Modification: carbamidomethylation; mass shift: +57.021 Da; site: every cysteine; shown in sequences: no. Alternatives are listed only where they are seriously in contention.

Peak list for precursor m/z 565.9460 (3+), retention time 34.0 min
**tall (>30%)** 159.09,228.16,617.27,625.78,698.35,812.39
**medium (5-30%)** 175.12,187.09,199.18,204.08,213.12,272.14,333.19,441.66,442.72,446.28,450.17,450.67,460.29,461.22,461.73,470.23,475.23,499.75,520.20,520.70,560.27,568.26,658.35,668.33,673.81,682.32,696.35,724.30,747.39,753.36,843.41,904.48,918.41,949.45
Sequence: RDPTLDNHWDLWK [99%]
Theoretical neutral mass: 1694.8165 Da
Bonds covered: 8 of 12
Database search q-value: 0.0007
Source protein: Cathepsin S (CTSS, F6VUW2)
Residues: 21-33
Species: Equus caballus
Measured neutral mass: 1694.816 Da
What each peak is:
ion	m/z
imm(W)	159.09
b2	272.14
y2	333.19
y6++	442.72
y3	446.28
b4	470.23
b8++	475.23
y7++	499.75
parent-NH3+++	560.27
b9++	568.26
b10-NH3++	617.27
b10++	625.78
b11-NH3++	673.81
b11++	682.32
b6	698.35
y5	747.39
b7	812.39
b8	949.45

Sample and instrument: Organism: Equus caballus. Recorded for this sample: material: spermatozoa (semen pellet). Protein cleavage by trypsin. The peptide ions were fragmented by HCD; the mass spectrometer was Q Exactive HF.